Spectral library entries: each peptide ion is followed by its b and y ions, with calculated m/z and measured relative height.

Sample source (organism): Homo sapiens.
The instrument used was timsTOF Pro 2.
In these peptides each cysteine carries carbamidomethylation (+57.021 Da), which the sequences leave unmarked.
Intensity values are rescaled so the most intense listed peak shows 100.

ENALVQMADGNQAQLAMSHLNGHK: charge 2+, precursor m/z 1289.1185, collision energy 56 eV
- 315.130 63 b3
- 428.214 50 b4
- 455.236 61 y4
- 527.282 70 b5
- 568.320 59 y5
- 655.341 100 b6
- 705.379 46 y6
- 786.381 75 b7
- 792.411 47 y7
- 857.419 63 b8
- 923.452 58 y8
- 972.445 19 b9
- 994.489 81 y9
- 1107.573 56 y10
- 1306.668 17 y12
- 1583.748 53 b15

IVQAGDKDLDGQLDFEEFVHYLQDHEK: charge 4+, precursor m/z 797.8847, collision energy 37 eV
- 341.218 70 b3
- 413.214 57 y3
- 414.217 29 b8(2+)
- 528.272 43 b10(2+)
- 584.304 42 b6
- 620.812 56 b12(2+)
- 656.300 44 y5
- 658.325 100 y10(2+)
- 769.384 42 y6
- 787.368 74 y12(2+)
- 860.902 89 y13(2+)
- 918.415 85 y14(2+)
- 932.447 27 y7
- 940.510 35 b9
- 1067.497 54 y17(2+)
- 1069.506 8 y8
- 1125.011 80 y18(2+)
- 1181.553 28 y19(2+)

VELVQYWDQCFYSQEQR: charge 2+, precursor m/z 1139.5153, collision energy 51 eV
- 342.202 69 b3
- 432.220 58 y3
- 441.271 39 b4
- 560.279 100 y4
- 569.329 28 b5
- 647.311 31 y5
- 732.393 32 b6
- 810.374 29 y6
- 918.472 46 b7
- 957.442 27 y7
- 1033.499 69 b8
- 1117.473 17 y8
- 1245.532 54 y9

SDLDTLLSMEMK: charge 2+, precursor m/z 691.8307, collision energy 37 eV
- 278.153 40 y2
- 407.196 90 y3
- 431.177 73 b4
- 532.225 52 b5
- 538.236 40 y4
- 625.268 33 y5
- 645.309 87 b6
- 738.352 100 y6
- 758.393 35 b7
- 851.437 54 y7
- 952.484 87 y8
- 1067.511 35 y9
- 1180.595 34 y10

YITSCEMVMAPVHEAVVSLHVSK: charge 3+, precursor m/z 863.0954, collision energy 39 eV
- 277.155 63 b2
- 378.202 36 b3
- 470.272 50 y4
- 625.265 23 b5
- 670.388 4 y6
- 701.396 57 y13(2+)
- 736.915 48 y14(2+)
- 754.308 31 b6
- 769.457 32 y7
- 802.435 57 y15(2+)
- 851.969 39 y16(2+)
- 868.525 29 y8
- 917.489 47 y17(2+)
- 939.562 50 y9
- 959.449 37 b17(2+)
- 982.011 100 y18(2+)
- 984.417 36 b8
- 1062.026 26 y19(2+)
- 1105.542 48 y20(2+)
- 1156.066 47 y21(2+)
- 1205.664 29 y11
- 1401.785 11 y13

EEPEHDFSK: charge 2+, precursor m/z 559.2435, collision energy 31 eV
- 381.213 52 y3
- 633.299 65 y5
- 737.274 67 b6
- 762.342 100 y6
- 859.394 45 y7

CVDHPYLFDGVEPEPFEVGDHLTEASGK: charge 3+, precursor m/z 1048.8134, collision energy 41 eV
- 291.166 92 y3
- 557.280 52 y11(2+)
- 574.247 9 b9(2+)
- 602.758 86 b10(2+)
- 705.378 43 y7
- 743.862 68 y14(2+)
- 765.340 44 b13(2+)
- 772.308 45 b6
- 808.384 50 y15(2+)
- 829.861 58 b14(2+)
- 842.437 28 y8
- 856.910 35 y16(2+)
- 921.431 27 y17(2+)
- 999.476 100 y19(2+)
- 1014.485 41 y10
- 1113.553 32 y11
- 1204.509 40 b10
- 1277.073 17 b22(2+)
- 1317.124 37 y24(2+)
- 1486.717 23 y14

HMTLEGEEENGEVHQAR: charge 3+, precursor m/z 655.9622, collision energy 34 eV
- 256.140 16 y4(2+)
- 269.107 23 b2
- 306.644 38 b5(2+)
- 370.154 16 b3
- 374.215 43 y3
- 455.728 45 y8(2+)
- 464.197 13 b8(2+)
- 483.238 55 b4
- 511.274 100 y4
- 520.249 11 y9(2+)
- 584.771 22 y10(2+)
- 610.342 90 y5
- 612.281 59 b5
- 614.251 28 b11(2+)
- 669.302 33 b6
- 739.385 38 y6
- 742.324 19 y13(2+)
- 796.406 27 y7
- 798.345 50 b7
- 798.866 20 y14(2+)
- 849.390 35 y15(2+)
- 910.449 45 y8
- 914.910 20 y16(2+)
- 927.388 24 b8
- 1039.492 21 y9
- 1056.430 21 b9
- 1168.534 14 y10
- 1170.473 23 b10
- 1356.537 16 b12

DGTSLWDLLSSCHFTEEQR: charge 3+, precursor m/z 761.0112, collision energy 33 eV
- 274.103 24 b3
- 473.723 23 y7(2+)
- 474.219 11 b5
- 553.738 14 y8(2+)
- 597.254 23 y9(2+)
- 640.770 21 y10(2+)
- 662.310 35 y5
- 697.312 15 y11(2+)
- 753.854 17 y12(2+)
- 775.326 8 b7
- 809.379 13 y6
- 810.362 18 b14(2+)
- 811.367 43 y13(2+)
- 888.410 4 b8
- 904.407 100 y14(2+)
- 946.438 4 y7
- 960.949 21 y15(2+)
- 1001.494 20 b9
- 1004.465 19 y16(2+)
- 1053.957 9 b18(2+)
- 1054.989 18 y17(2+)
- 1106.468 15 y8
- 1193.500 13 y9
- 1280.532 10 y10
- 1393.616 6 y11

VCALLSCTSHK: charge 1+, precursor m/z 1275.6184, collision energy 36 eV
- 371.204 100 y3
- 557.312 17 b5
- 719.314 24 y6
- 832.398 30 y7
- 945.482 32 y8

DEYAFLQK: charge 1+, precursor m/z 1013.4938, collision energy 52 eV
- 275.171 67 y2
- 388.255 100 y3
- 535.324 57 y4
- 626.246 77 b5
- 769.424 52 y6

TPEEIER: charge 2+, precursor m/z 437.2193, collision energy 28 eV
- 417.246 58 y3
- 457.193 27 b4
- 546.288 100 y4
- 570.277 39 b5
- 675.331 82 y5
- 772.384 83 y6

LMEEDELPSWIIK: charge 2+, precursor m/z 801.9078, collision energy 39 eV
- 245.132 49 b2
- 260.197 41 y2
- 373.281 29 y3
- 374.174 42 b3
- 503.217 52 b4
- 559.360 23 y4
- 618.244 49 b5
- 646.392 34 y5
- 743.445 100 y6
- 747.287 49 b6
- 856.529 40 y7
- 860.371 31 b7
- 985.572 20 y8
- 1100.599 64 y9
- 1229.641 16 y10
- 1230.535 25 b10
- 1343.619 21 b11
- 1358.684 9 y11

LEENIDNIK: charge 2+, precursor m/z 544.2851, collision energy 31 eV
- 374.240 40 y3
- 486.219 38 b4
- 489.267 70 y4
- 602.351 51 y5
- 714.330 8 b6
- 716.394 47 y6
- 828.373 24 b7
- 845.436 100 y7
- 941.457 24 b8
- 974.479 69 y8